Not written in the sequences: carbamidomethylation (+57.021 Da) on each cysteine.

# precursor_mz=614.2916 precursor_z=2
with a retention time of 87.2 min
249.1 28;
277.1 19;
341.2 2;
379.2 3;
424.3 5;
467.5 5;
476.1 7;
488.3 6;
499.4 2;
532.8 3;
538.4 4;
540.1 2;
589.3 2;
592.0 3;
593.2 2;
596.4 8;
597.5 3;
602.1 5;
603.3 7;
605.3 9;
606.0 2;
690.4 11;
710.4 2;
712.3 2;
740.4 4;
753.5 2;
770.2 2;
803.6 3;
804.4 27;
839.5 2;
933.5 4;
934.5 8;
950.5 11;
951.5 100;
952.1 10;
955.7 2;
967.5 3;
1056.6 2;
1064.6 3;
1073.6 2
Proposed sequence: YLFNSDFGEK(+8)
Reliability: almost certain, 99%
Modified residues: a heavy SILAC label on K10 | Theoretical neutral mass: 1226.5699 Da | Error: -1.0 ppm | Matched intensity: 74% | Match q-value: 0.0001 | Protein: Putative dipeptidase SAV1751 (SAV1751, Q7A2R1) | Species: Staphylococcus aureus
Peak assignments:
249.1 28 = a2;
277.1 19 = b2;
341.2 2 = y3;
379.2 3 = none;
424.3 5 = b3;
467.5 5 = none;
476.1 7 = none;
488.3 6 = y4;
499.4 2 = none;
532.8 3 = y9^2;
538.4 4 = b4;
540.1 2 = none;
589.3 2 = none;
592.0 3 = none;
593.2 2 = none;
596.4 8 = none;
597.5 3 = none;
602.1 5 = none;
603.3 7 = y5;
605.3 9 = parent-H2O^2;
606.0 2 = none;
690.4 11 = y6;
710.4 2 = none;
712.3 2 = a6;
740.4 4 = b6;
753.5 2 = none;
770.2 2 = none;
803.6 3 = none;
804.4 27 = y7;
839.5 2 = none;
933.5 4 = y8-H2O;
934.5 8 = y8-NH3;
950.5 11 = none;
951.5 100 = y8;
952.1 10 = none;
955.7 2 = none;
967.5 3 = none;
1056.6 2 = none;
1064.6 3 = y9;
1073.6 2 = b9

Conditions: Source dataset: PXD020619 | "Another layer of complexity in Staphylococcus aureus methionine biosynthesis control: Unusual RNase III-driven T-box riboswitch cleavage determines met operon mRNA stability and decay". The sample was taken from Staphylococcus aureus subsp. aureus str. Newman. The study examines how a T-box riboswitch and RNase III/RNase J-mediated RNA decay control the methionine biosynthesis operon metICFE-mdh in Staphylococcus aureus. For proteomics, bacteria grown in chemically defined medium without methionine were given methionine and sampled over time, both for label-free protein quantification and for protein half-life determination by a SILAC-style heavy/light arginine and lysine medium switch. Protease: trypsin. Precursors were fragmented using CID. The fragment scans are low resolution (about ±0.5 m/z).